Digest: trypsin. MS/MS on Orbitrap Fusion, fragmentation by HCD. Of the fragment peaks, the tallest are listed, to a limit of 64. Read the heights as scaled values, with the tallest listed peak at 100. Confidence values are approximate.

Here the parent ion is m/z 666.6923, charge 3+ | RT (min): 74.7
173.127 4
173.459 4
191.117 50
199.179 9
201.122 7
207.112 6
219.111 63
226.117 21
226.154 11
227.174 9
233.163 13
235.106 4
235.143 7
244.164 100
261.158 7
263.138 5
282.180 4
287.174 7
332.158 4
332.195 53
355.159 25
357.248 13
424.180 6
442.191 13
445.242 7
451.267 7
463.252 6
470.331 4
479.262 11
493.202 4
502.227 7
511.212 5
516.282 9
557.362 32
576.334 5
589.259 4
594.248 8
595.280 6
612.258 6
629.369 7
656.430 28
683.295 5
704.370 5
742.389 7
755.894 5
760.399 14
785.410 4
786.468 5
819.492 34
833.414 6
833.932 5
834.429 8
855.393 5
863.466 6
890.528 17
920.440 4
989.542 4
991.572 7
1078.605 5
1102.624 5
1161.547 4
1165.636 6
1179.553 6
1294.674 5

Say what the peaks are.
173.127 (internal SL-CO) | 191.117 (a2) | 199.179 (internal LI-CO) | 201.122 (internal SL) | 207.112 (internal AY-CO) | 219.111 (b2) | 226.117 (internal PQ) | 226.154 (y2-H2O) | 227.174 (internal LI) | 233.163 (internal FI-CO) | 235.106 (internal AY) | 235.143 (internal YV-CO) | 244.164 (y2) | 261.158 (internal FI) | 263.138 (internal YV) | 332.195 (b3) | 355.159 (internal PQE) | 357.248 (y3) | 442.191 (internal PQES) | 451.267 (a4) | 463.252 (internal YVSL) | 470.331 (y4) | 479.262 (b4) | 502.227 (internal FPQE) | 557.362 (y5) | 656.430 (y6) | 704.370 (b6) | 760.399 (y14++) | 819.492 (y7) | 833.414 (b7) | 833.932 (y15++) | 834.429 (y15++ isotope) | 890.528 (y8) | 920.440 (b8) | 991.572 (y9) | 1078.605 (y10) | 1161.547 (b11-H2O) | 1165.636 (y11) | 1179.553 (b11) | 1294.674 (y12)

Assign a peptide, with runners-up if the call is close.
1. AFIFPQESSTAYVSLIPK, 99%
Likely also present: THNLEPYFESFINNLR (3+, m/z 665.33): 516.282 (y4) | 595.280 (b5) | 629.369 (y5) | 855.393 (b7) | 863.466 (y7)